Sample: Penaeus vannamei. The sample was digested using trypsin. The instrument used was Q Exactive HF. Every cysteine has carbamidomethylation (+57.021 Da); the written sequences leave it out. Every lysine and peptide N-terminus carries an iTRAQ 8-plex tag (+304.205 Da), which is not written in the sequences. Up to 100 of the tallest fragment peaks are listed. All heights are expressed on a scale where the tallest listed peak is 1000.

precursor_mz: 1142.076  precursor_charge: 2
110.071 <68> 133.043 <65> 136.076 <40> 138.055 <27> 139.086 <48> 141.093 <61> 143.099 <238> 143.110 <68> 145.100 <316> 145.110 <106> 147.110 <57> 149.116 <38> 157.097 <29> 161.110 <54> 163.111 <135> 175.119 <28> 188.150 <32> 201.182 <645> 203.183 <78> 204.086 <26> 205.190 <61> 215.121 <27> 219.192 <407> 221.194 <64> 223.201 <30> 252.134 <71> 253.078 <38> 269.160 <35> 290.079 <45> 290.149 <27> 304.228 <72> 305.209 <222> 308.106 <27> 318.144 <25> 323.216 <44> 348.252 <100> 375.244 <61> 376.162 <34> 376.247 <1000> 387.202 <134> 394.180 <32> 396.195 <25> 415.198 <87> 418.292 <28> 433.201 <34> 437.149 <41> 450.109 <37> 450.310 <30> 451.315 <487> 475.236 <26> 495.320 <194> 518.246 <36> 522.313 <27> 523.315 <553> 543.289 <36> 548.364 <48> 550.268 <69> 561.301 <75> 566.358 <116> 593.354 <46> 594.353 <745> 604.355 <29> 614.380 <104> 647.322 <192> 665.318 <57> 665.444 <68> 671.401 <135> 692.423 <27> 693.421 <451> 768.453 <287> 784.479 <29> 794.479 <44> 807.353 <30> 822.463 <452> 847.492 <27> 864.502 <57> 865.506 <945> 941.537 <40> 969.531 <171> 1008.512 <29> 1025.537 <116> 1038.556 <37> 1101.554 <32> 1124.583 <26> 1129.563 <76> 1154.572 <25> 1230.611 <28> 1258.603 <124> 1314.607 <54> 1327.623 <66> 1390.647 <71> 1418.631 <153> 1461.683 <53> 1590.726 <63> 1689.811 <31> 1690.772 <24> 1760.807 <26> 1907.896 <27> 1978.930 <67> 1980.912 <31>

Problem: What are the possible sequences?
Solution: AFAVEFCECPPGYK
Match confidence: near certain
Close rivals: n/a

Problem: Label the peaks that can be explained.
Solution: 451.32 (y1+), 614.38 (y2+), 671.40 (y3+), 768.45 (y4+), 865.51 (y5+), 1025.54 (y6+), 1154.57 (y7+), 1314.61 (y8+), 1461.68 (y9+), 1590.73 (y10+), 1760.81 (y12+), 1907.90 (y13+), 376.25 (b1+), 523.32 (b2+), 594.35 (b3+), 693.42 (b4+), 822.46 (b5+), 969.53 (b6+), 1129.56 (b7+), 1258.60 (b8+), 1418.63 (b9+), 1008.51 (y6-NH3+), 348.25 (a1+), 495.32 (a2+), 566.36 (a3+), 941.54 (a6+), 1230.61 (a8+), 1390.65 (a9+), 252.13 (PPG internal), 290.08 (CE internal), 308.11 (FC internal), 318.14 (PGY internal), 415.20 (PPGY internal), 437.15 (EFC internal), 450.11 (CEC internal), 133.04 (immonium C(cam)), 136.08 (immonium Y), 305.21 (intact tag)

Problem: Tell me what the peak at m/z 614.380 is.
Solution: The annotation at m/z 614.380 is y2+, which stands for the last 2 residues (YK), charge 1+.

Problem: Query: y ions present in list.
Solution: y1, y2, y3, y4, y5, y6, y7, y8, y9, y10, y12 and y13.

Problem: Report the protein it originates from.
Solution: Putative basement membrane-specific heparan sulfate proteoglycan core protein isoform X11 (C7M84_005268, A0A3R7SUV3), residues 197 to 210.

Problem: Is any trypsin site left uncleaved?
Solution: None were missed.